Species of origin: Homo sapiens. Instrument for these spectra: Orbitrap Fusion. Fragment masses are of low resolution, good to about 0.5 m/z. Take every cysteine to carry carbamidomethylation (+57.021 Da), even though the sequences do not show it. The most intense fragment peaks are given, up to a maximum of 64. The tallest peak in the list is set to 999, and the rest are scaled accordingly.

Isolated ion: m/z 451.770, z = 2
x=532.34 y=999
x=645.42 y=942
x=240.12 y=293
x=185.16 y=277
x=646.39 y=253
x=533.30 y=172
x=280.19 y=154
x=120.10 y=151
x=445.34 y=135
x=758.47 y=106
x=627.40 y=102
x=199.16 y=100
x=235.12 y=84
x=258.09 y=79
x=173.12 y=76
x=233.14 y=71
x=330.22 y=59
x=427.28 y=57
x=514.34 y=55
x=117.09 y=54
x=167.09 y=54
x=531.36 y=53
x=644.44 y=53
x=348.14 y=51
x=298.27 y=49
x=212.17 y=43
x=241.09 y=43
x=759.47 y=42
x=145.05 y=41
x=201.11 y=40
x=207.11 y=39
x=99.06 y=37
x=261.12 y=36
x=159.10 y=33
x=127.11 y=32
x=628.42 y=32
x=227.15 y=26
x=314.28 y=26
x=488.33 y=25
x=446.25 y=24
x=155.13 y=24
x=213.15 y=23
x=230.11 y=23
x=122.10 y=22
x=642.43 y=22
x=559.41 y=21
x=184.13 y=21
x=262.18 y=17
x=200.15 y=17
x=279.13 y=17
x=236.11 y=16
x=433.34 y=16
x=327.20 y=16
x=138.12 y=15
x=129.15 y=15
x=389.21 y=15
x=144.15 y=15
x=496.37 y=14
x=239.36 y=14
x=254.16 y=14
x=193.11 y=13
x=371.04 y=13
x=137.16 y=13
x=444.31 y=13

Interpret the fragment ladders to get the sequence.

For the precursor at m/z 451.770 in charge state 2+, the neutral mass is 901.525 Da.

Start at 19.018 (water plus a proton) and follow the y series from the C-terminus:
y ion 185.16: +166.14 = residues not identified by this step
y ion 298.27: +113.11 = L/I
y ion 445.34: +147.07 = F
y ion 532.34: +87.00 = S
y ion 645.42: +113.08 = L/I
y ion 758.47: +113.05 = L/I
From the last y ion up to MH+: 144.06 = a gap consistent with G + S

b series, N-terminal residue first, counted from a proton (1.007):
b2 145.05: +144.04 = a gap consistent with G + S
b3 258.09: +113.04 = L/I

Combined: {144.04}LLSFL{166.14}. These steps give only the mass of each gap. Each L may be isoleucine.

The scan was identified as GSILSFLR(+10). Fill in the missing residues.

144.04: GS, 144.053 by calculation
166.14: R(+10), 166.109 by calculation
Peptide mass: 901.526 Da (calculated).

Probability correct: 99%
Interpreted peaks:
185.16 → y1
298.27 → y2
445.34 → y3
532.34 → y4
645.42 → y5
758.47 → y6
145.05 → b2
258.09 → b3
167.09 → y1-H2O
280.19 → y2-H2O
427.28 → y3-H2O
514.34 → y4-H2O
627.40 → y5-H2O
127.11 → b2-H2O
240.12 → b3-H2O
117.09 → a2
230.11 → a3
120.10 → F immonium
446.25 → y3 13C
533.30 → y4 13C
646.39 → y5 13C
759.47 → y6 13C